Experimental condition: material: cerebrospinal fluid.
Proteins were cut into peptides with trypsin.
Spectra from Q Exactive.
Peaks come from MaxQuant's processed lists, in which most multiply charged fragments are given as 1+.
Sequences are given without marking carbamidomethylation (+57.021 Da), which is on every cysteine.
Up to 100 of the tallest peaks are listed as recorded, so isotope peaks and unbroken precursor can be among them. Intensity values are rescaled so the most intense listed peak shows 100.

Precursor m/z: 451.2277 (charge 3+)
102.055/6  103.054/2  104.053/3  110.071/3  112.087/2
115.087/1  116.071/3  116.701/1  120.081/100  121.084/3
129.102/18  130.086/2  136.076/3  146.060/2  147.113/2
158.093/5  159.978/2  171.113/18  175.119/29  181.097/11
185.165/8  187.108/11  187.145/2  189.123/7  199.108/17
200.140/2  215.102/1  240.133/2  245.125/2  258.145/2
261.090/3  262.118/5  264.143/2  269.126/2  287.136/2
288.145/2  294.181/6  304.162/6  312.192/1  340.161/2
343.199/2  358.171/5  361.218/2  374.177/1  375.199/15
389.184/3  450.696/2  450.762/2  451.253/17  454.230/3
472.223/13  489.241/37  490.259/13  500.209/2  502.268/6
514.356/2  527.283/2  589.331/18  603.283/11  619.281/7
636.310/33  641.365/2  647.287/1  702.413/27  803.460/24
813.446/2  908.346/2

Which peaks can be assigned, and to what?
175.119 y1 +R; 304.162 y2 +E; 375.199 y3 +A; 489.241 y4 +N; 245.125 y4++; 636.310 y5 +F; 215.102 b2 +DV; 343.199 b3 +K; 603.283 b5 +EM; 158.093 y1-NH3; 287.136 y2-NH3; 358.171 y3-NH3; 472.223 y4-NH3; 619.281 y5-NH3; 454.230 b4-H2O; 187.108 a2; 240.133 int KE-H2O; 258.145 int KE; 261.090 int EM; 262.118 int FN; 374.177 int EMI; 389.184 int KEM; 502.268 int KEMI; 102.055 immonium E; 104.053 immonium M; 112.087 immonium R-NH3; 120.081 immonium F; 121.084 immonium F M+1

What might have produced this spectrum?
DVKEMIFNAER (prob. 99%)

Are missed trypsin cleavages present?
1 missed, following K3.